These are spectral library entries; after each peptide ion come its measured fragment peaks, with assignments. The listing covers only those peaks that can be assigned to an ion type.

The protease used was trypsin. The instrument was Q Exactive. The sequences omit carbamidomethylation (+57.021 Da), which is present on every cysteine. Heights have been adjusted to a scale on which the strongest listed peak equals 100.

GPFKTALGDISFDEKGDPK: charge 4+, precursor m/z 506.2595
"147.113","14" = y1
"155.082","9" = b2
"201.124","10" = internal IS
"207.114","6" = b4-NH3++
"226.155","14" = y2-H2O
"235.108","2" = internal SF
"244.166","100" = y2
"276.173","2" = internal FK
"286.141","3" = internal LGD
"301.152","6" = internal KGD
"350.136","2" = internal SFD
"430.195","10" = internal DEKG
"430.249","2" = b4
"444.236","3" = b9++
"468.234","7" = y8++
"531.300","2" = b5
"584.322","2" = b6-H2O
"602.331","16" = b6
"654.315","2" = y12++
"715.417","5" = b7
"788.384","6" = y7
"887.465","19" = b9
"1022.494","6" = y9
How sure: firm, 99%